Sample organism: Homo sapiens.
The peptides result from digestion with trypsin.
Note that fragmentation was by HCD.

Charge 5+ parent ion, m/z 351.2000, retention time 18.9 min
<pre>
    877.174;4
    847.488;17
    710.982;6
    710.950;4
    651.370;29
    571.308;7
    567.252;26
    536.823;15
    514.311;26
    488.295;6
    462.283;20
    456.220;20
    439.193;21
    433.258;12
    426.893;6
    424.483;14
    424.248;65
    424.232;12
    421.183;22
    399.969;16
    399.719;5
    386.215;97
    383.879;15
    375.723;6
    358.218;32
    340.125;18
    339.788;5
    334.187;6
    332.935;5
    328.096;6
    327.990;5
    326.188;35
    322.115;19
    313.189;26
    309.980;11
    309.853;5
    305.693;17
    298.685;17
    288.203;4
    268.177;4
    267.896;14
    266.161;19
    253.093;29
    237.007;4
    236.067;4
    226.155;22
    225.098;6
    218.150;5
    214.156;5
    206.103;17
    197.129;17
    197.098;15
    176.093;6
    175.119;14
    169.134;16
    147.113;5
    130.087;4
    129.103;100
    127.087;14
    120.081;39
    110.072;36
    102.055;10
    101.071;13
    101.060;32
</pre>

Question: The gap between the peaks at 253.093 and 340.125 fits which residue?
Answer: Observed 87.032, residue mass 87.032, matched to serine (S).

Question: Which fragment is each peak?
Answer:
Q immonium 101.071
H immonium 110.072
int. PV-28 169.134
y1 175.119
int. PV 197.129
a2 225.098
int. PK 226.155
b2 253.093
int. HK 266.161
b3-18 322.115
y5(2+) 326.188
int. PVH 334.187
b3 340.125
y9(3+) 358.218
y6(2+) 375.723
y3 386.215
b4-18 421.183
y7(2+) 424.248
b4 439.193
int. KPVH 462.283
y8(2+) 488.295
y4 514.311
y9(2+) 536.823
b5 567.252
y5 651.370
y7 847.488

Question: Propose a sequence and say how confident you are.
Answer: DHSVQLPKPVHKPNR (confident, 99%)

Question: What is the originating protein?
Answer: Bromodomain adjacent to zinc finger domain protein 1A (BAZ1A, Q9NRL2), residues 877 to 891.

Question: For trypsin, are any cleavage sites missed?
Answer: No.

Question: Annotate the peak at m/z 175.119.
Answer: m/z: 175.119 | Ion: y1 | Description: the last residue (R), charge 1+

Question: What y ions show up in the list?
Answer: y1, y3, y4, y5, y6, y7, y8 and y9.